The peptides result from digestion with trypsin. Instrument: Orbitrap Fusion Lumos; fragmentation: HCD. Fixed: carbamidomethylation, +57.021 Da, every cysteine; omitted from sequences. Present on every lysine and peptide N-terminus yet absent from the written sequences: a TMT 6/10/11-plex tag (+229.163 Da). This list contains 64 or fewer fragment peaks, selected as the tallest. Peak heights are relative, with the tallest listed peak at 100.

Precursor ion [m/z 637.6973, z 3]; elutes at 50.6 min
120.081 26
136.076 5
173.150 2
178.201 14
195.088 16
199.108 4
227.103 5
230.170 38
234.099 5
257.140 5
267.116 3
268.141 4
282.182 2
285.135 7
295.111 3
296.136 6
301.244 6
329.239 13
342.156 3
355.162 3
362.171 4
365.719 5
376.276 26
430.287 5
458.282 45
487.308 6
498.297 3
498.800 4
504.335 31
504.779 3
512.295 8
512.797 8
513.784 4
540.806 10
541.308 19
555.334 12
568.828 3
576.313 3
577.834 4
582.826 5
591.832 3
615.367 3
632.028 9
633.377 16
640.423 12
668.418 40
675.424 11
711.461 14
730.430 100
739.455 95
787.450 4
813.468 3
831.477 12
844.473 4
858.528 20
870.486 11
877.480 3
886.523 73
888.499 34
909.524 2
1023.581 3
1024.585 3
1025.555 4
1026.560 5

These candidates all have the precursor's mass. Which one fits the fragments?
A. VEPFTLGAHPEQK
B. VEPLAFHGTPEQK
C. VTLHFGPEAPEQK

Answer: B (VEPLAFHGTPEQK). b and y ions that find a matching peak: 8 for A, 17 for B and 7 for C.

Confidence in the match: 99%
Fragment matches:
* 120.081 = imm. F
* 195.088 = int HG
* 199.108 = int TP
* 227.103 = int EP
* 230.170 = tag ion
* 257.140 = int FH-CO
* 282.182 = int PLA
* 285.135 = int FH
* 296.136 = int HGT
* 301.244 = a1
* 329.239 = b1
* 342.156 = int FHG
* 355.162 = int PEQ
* 365.719 = y4²⁺
* 376.276 = y1
* 430.287 = a2
* 458.282 = b2
* 487.308 = y2-NH3
* 504.335 = y2
* 512.295 = b7²⁺
* 512.797 = b7²⁺ iso1
* 540.806 = b8²⁺
* 555.334 = b3
* 615.367 = y3-H2O
* 633.377 = y3
* 640.423 = a4
* 668.418 = b4
* 711.461 = a5
* 730.430 = y4
* 739.455 = b5
* 813.468 = y5-H2O
* 831.477 = y5
* 858.528 = a6
* 870.486 = y6-H2O
* 886.523 = b6
* 888.499 = y6
* 1023.581 = b7
* 1024.585 = b7 iso1
* 1025.555 = y7
* 1026.560 = y7 iso1